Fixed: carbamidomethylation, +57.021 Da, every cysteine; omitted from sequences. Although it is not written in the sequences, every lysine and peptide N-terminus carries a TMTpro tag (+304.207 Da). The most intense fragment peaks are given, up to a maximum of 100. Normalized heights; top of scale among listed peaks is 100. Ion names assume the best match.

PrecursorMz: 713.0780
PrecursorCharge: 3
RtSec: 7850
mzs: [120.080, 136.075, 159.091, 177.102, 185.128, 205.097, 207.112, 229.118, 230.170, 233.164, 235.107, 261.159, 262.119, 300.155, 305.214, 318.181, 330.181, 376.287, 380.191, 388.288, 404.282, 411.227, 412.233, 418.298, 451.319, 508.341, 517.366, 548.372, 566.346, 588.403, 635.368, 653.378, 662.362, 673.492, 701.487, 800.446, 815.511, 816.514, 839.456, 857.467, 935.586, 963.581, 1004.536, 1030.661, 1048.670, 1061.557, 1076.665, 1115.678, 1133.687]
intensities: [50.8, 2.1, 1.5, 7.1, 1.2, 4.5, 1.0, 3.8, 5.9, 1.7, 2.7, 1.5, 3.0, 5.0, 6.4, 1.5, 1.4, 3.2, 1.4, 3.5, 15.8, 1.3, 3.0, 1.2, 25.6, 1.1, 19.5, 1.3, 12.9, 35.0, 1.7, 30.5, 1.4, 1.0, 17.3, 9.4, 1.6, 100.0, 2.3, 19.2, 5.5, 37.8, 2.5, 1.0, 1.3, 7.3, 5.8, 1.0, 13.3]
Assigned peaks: 451.319 y1, 566.346 y2, 653.378 y3, 800.446 y4, 857.467 y5, 1004.536 y6, 1061.557 y7, 404.282 b1, 517.366 b2, 588.403 b3, 701.487 b4, 816.514 b5, 963.581 b6, 1076.665 b7, 1133.687 b8, 635.368 y3-H2O, 839.456 y5-H2O, 1115.678 b8-H2O, 376.287 a1, 673.492 a4, 935.586 a6, 1048.670 a7, 177.102 int(GF-CO), 185.128 int(IA), 205.097 int(GF), 207.112 int(FS-CO), 229.118 int(LD), 233.164 int(FL-CO), 235.107 int(FS), 261.159 int(FL), 262.119 int(GFG), 300.155 int(ALD), 318.181 int(FLG), 120.080 imm. F, 305.214 intact tag
Ranked matches:
- VIALDFLGFGFSDK	firm
Modified residues: only the fixed ones; Mass error: +0.3 ppm; Matched intensity: 94%; Backbone bonds with an ion: 13 of 13; Source protein: Mesoderm-specific transcript protein (Mest, Q07646)

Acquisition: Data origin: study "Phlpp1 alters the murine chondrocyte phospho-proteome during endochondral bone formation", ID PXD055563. The origin of the sample is Mus musculus. Digestion was done with trypsin. Recorded on Orbitrap Fusion Lumos.